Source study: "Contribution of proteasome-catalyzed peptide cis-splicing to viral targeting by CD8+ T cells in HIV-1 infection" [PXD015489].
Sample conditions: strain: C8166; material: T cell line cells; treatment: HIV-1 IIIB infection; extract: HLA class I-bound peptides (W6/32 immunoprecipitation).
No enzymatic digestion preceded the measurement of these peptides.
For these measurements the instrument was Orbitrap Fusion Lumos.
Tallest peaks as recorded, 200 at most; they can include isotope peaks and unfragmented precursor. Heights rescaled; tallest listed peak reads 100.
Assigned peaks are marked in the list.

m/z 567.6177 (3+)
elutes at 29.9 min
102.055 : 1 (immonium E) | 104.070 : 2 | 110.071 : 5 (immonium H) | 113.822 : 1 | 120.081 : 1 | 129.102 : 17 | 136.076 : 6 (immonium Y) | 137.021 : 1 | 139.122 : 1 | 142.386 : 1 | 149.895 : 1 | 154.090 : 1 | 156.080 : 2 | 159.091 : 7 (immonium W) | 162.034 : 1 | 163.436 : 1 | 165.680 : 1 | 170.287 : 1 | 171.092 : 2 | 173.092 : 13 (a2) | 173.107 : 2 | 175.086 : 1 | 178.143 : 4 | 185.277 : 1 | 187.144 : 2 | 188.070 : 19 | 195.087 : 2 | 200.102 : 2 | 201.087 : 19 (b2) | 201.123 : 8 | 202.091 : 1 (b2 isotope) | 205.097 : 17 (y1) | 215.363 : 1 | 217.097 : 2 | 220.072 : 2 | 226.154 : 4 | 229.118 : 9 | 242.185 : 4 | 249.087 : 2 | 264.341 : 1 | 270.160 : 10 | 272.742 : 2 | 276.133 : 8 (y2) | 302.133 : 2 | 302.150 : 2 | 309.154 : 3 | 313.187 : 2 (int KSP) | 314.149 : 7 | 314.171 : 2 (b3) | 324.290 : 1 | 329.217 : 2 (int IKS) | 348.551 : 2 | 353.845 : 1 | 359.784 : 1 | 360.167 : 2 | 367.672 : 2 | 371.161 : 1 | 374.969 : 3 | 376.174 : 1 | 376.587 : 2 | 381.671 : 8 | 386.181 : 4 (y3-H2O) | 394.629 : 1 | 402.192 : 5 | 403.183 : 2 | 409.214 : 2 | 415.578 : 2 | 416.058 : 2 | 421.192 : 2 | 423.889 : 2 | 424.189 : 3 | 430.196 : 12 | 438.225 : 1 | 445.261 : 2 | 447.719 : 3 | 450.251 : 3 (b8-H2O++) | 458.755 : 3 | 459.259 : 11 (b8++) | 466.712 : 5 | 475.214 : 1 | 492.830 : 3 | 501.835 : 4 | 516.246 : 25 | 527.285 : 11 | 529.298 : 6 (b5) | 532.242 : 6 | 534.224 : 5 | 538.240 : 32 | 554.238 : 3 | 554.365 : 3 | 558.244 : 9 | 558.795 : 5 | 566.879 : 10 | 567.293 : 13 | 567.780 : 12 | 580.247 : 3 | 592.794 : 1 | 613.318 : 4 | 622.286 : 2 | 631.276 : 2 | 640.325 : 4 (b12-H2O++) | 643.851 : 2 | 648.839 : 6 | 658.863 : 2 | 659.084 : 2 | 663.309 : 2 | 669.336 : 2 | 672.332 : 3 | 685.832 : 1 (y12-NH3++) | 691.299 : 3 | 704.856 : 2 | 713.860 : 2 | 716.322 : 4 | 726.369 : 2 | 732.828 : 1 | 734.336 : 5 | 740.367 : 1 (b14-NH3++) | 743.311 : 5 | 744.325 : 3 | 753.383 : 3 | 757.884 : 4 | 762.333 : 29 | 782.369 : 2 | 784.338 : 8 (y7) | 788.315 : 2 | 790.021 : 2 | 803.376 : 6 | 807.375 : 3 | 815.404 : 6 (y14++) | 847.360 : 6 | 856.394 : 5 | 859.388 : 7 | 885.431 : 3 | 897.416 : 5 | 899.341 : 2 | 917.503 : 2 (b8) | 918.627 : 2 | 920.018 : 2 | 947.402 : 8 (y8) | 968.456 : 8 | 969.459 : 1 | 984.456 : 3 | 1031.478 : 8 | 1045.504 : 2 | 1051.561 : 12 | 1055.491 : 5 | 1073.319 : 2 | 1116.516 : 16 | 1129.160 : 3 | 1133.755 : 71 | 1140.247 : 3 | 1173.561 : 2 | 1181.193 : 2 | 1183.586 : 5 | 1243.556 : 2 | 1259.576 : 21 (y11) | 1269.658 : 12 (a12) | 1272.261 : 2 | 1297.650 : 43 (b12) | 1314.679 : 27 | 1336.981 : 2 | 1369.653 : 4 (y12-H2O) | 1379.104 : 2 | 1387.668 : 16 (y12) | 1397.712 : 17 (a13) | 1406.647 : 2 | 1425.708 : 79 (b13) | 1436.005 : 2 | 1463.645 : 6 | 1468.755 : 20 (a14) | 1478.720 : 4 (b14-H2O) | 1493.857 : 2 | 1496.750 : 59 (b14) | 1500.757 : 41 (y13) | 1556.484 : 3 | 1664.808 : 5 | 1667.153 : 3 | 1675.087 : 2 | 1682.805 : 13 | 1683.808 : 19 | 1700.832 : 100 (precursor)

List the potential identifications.
AEIKSPKYGEGHQAW
Probability correct: 99%

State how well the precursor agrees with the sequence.
Theoretical m/z 567.6179; mass error -0.3 ppm.

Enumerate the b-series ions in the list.
b2, b3, b5, b8, b12, b13 and b14.

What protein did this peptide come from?
Selenide, water dikinase 1 (SEPHS1, P49903), residues 338 to 352.

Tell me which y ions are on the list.
y1, y2, y7, y8, y11, y12, y13 and y14.